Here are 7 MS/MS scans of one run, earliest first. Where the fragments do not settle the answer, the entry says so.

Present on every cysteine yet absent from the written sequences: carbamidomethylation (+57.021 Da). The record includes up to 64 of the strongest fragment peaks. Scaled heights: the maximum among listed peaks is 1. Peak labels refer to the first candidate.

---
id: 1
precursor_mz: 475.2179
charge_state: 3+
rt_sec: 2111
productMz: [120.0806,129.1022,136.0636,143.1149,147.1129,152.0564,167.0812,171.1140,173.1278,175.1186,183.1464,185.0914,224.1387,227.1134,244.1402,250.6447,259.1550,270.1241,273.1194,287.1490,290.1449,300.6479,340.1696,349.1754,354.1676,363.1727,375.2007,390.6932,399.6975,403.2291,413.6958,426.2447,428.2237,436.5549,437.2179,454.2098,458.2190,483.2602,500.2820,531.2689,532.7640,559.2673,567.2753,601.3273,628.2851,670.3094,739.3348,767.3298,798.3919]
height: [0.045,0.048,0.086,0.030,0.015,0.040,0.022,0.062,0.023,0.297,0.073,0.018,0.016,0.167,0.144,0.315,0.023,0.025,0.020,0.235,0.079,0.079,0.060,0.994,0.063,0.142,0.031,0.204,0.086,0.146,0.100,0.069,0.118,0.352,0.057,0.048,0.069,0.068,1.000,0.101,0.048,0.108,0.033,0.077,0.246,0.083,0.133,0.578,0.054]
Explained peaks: [(175.1186, "y1"), (290.1449, "y2"), (403.2291, "y3"), (500.2820, "y4"), (250.6447, "y4++"), (601.3273, "y5"), (244.1402, "b2"), (428.2237, "b4"), (559.2673, "b5"), (273.1194, "y2-NH3"), (483.2602, "y4-NH3"), (227.1134, "b2-NH3"), (628.2851, "b6-H3PO4"), (363.1727, "b7-H3PO4++"), (413.6958, "b8-H3PO4++"), (531.2689, "a5"), (167.0812, "internal PS-H2O"), (185.0914, "internal PS")]
Peptide candidates:
1) SRPSMS(+79.97)PTPLDR | almost certain
Theoretical neutral mass: 1422.6327 Da; Intensity explained: 46%; Source protein: Serine/arginine repetitive matrix protein 2 (SRRM2, Q9UQ35)

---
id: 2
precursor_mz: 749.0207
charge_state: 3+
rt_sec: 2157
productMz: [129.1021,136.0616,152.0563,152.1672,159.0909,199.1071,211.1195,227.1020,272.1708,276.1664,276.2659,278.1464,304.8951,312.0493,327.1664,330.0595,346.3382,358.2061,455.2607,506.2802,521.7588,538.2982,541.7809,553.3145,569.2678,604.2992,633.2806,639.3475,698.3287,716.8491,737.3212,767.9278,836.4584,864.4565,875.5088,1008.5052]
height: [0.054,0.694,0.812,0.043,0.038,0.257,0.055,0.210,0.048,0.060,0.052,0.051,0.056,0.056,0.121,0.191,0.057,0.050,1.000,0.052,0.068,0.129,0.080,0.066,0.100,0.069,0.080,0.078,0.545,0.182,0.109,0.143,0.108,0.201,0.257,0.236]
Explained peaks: [(358.2061, "y3"), (455.2607, "y4"), (737.3212, "y6"), (227.1020, "b2"), (569.2678, "b5"), (864.4565, "b8"), (1008.5052, "b10"), (698.3287, "b14++"), (129.1021, "y1-H2O"), (538.2982, "y5-H3PO4"), (639.3475, "y6-H3PO4"), (199.1071, "a2"), (836.4584, "a8")]
Peptide candidates:
1) PEEGRPVVSGTGNDITT(+79.97)PPNK | highly likely
Theoretical neutral mass: 2244.0424 Da; Intensity explained: 48%; Source protein: Microtubule-associated protein 4 (MAP4, P27816)

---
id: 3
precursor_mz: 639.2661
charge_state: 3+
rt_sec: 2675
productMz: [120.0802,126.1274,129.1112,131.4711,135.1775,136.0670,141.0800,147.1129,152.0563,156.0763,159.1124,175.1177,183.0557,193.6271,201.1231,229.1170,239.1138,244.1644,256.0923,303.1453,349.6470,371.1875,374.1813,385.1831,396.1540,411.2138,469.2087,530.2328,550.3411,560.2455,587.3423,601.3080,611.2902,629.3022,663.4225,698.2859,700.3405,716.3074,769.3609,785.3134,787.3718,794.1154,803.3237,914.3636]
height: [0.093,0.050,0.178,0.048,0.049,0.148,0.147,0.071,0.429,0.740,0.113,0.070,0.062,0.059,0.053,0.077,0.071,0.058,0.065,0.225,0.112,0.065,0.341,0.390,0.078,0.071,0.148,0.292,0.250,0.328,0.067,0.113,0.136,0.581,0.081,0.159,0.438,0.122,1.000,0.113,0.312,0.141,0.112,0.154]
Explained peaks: [(156.0763, "y1"), (303.1453, "y2"), (374.1813, "y3"), (560.2455, "y5"), (239.1138, "b2"), (530.2328, "b5"), (629.3022, "b6"), (700.3405, "b7"), (787.3718, "b8"), (803.3237, "y8-H3PO4"), (611.2902, "b6-H2O"), (769.3609, "b8-H2O"), (385.1831, "b8-H2O++"), (698.2859, "b14-H2O++"), (601.3080, "a6"), (201.1231, "internal VE-CO"), (229.1170, "internal VE"), (120.0802, "Imm-F")]
Peptide candidates:
1) HTFSGVASVESS(+79.97)SGEAFH | about even
2) HTFSGVASVESSS(+79.97)GEAFH | less likely
3) HTFSGVASVES(+79.97)SSGEAFH | less likely
Source protein: Alpha-2-HS-glycoprotein (AHSG, P12763)

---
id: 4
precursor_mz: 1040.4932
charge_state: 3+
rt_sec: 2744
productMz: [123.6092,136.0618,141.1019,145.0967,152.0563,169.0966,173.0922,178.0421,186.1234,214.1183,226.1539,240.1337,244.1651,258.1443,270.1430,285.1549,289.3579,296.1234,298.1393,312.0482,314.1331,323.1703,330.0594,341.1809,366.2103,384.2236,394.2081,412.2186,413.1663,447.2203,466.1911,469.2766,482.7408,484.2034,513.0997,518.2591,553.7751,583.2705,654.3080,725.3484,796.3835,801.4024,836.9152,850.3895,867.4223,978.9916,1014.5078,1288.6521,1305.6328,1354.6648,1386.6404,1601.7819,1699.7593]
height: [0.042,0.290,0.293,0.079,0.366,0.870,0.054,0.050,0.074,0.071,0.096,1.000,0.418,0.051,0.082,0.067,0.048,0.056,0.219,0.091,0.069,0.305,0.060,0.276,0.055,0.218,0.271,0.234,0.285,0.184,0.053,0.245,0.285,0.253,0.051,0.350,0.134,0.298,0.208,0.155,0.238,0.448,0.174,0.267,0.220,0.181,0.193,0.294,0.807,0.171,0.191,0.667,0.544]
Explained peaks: [(244.1651, "y2"), (469.2766, "y4"), (1386.6404, "y12"), (1699.7593, "y15"), (850.3895, "y15++"), (173.0922, "b2"), (270.1430, "b3"), (341.1809, "b4"), (412.2186, "b5"), (226.1539, "y2-H2O"), (1288.6521, "y12-H3PO4"), (1601.7819, "y15-H3PO4"), (801.4024, "y15-H3PO4++"), (836.9152, "y16-H3PO4++"), (978.9916, "y20-H3PO4++"), (1014.5078, "y21-H3PO4++"), (1305.6328, "y27-H3PO4++"), (323.1703, "b4-H2O"), (394.2081, "b5-H2O"), (145.0967, "a2"), (384.2236, "a5"), (141.1019, "internal AP-CO"), (169.0966, "internal AP"), (214.1183, "internal AAA"), (240.1337, "internal APA"), (285.1549, "internal AAAA"), (296.1234, "internal PSE-H2O"), (298.1393, "internal PAE"), (314.1331, "internal PSE"), (413.1663, "internal PAED"), (484.2034, "internal PAEDA"), (583.2705, "internal PAEDAV")]
Peptide candidates:
1) TAPAAPAEDAVAAAAAAPSEPSEPSRPS(+79.97)PQPK | about even
2) TAPAAPAEDAVAAAAAAPSEPSEPS(+79.97)RPSPQPK | less likely
3) TAPAAPAEDAVAAAAAAPSEPS(+79.97)EPSRPSPQPK | less likely
Source protein: Pleckstrin homology-like domain family A member 2 (PHLDA2, Q53GA4)

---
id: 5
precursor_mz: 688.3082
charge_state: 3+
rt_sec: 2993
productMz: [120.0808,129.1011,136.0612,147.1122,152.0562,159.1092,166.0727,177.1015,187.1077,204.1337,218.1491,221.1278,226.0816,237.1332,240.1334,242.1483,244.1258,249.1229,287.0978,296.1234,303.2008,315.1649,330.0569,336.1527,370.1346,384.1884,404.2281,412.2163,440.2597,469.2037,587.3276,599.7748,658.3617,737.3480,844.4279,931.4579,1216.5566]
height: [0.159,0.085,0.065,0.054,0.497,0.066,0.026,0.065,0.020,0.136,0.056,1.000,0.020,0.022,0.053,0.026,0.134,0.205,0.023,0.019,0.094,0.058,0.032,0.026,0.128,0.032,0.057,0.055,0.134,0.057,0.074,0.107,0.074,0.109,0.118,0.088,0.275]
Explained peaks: [(147.1122, "y1"), (204.1337, "y2"), (303.2008, "y3"), (440.2597, "y4"), (587.3276, "y5"), (658.3617, "y6"), (844.4279, "y8"), (931.4579, "y9"), (249.1229, "b2"), (336.1527, "b3"), (129.1011, "y1-H2O"), (187.1077, "y2-NH3"), (1216.5566, "y12-H3PO4"), (737.3480, "y15-H3PO4++"), (221.1278, "a2"), (237.1332, "internal HV"), (244.1258, "internal SGV"), (315.1649, "internal SGVA"), (120.0808, "Imm-F")]
Peptide candidates:
1) TFSGVASVES(+79.97)SSGEAFHVGK | about even
2) TFSGVAS(+79.97)VESSSGEAFHVGK | less likely
3) TFSGVASVESS(+79.97)SGEAFHVGK | less likely
Source protein: Alpha-2-HS-glycoprotein (AHSG, P12763)

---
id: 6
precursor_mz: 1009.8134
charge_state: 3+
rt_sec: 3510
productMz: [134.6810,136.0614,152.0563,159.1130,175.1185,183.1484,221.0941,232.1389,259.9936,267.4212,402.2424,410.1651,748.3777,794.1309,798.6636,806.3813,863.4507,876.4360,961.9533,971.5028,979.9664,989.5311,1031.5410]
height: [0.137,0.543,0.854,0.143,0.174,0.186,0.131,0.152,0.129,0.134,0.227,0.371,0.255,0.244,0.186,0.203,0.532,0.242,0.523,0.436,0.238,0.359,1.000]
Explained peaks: [(175.1185, "y1"), (402.2424, "y3"), (863.4507, "y8"), (1031.5410, "y10"), (806.3813, "y16++"), (876.4360, "b8"), (989.5311, "b9"), (971.5028, "b9-H2O"), (748.3777, "b15-H2O++")]
Peptide candidates:
1) SFGDKDLILPN(+0.98)GGTPAGT(+79.97)SSPASSSSLLNR | about even

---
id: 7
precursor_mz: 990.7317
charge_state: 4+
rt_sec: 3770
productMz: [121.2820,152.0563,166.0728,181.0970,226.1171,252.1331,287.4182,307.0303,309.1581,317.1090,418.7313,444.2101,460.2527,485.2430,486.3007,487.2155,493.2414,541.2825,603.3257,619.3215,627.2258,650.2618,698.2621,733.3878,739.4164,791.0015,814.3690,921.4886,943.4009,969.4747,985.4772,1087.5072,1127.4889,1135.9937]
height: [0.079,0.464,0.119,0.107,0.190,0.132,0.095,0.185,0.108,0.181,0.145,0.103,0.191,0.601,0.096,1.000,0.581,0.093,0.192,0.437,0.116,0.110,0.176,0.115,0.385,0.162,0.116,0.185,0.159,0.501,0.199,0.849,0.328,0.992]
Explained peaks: [(619.3215, "y5"), (985.4772, "y9"), (493.2414, "y9++"), (943.4009, "b8"), (627.2258, "b5-NH3"), (698.2621, "b6-NH3")]
Peptide candidates:
1) QQEEEAVELQPPPPAPLS(+79.97)PPPPAPTAPQPPGDPLM(+15.99)SR selected as M+1 | about even
2) QQEEEAVELQPPPPAPLSPPPPAPT(+79.97)APQPPGDPLM(+15.99)SR selected as M+1 | less likely

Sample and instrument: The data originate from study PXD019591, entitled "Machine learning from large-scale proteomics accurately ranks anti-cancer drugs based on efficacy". The sample was taken from Homo sapiens. Experimental condition: material: cancer cell line. Proteins were subjected to digestion with trypsin. MS instrument: Q Exactive Plus.